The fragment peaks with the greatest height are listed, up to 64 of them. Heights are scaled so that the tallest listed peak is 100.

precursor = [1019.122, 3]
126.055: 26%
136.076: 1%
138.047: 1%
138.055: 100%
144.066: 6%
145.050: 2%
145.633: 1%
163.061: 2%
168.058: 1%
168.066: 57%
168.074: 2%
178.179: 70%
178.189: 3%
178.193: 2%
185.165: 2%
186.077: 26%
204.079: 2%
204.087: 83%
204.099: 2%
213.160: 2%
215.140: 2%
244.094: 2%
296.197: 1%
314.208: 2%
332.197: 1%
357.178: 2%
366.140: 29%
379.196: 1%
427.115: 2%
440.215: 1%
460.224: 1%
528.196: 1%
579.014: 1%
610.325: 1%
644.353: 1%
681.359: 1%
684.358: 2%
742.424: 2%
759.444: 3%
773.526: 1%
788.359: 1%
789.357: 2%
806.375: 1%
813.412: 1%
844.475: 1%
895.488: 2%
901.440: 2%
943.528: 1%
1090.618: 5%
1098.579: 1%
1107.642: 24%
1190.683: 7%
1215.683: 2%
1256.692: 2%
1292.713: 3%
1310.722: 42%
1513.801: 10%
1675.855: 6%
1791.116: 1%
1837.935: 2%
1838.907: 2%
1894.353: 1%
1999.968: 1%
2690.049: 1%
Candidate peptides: {"VLTLAN[Glycan:HexNAc4Hex7]FTTK picked at isotope +1": "90%"}
Modifications: an N-glycan of composition HexNAc4Hex7 on N6
Chemical formula: C125H208N16O70
Calculated mass: 3053.3208 Da
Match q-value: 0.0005
Species: Mus musculus
Measured neutral mass: 3054.344 Da (M+1 peak)
Order taken from the database: V1-L2, N6-F7, T8-K10
Labelled peaks:
138.06  HexNAc fragment
144.07  HexNAc fragment
168.07  HexNAc-2H2O
185.17  a2
186.08  HexNAc-H2O
204.09  HexNAc
213.16  b2
215.14  int. LT
296.20  b3-H2O
314.21  b3
366.14  HexHexNAc
528.20  Hex2HexNAc
610.33  y5
681.36  y6
759.44  b7
895.49  y8
943.53  b9-H2O
1107.64  Y0
1310.72  Y1
1513.80  Y2
1675.86  Y3
1999.97  Y5

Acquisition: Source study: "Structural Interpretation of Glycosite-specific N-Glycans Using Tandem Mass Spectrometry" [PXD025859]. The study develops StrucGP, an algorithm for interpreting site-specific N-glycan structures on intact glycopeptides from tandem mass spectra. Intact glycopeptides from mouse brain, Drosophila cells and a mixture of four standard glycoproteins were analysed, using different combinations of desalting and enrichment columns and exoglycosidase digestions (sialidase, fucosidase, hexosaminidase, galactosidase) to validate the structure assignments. Experimental condition: organism: Mus musculus; material: brain; treatment: fucosidase. The digestion used trypsin. MS/MS on Orbitrap Fusion Lumos, fragmentation by HCD.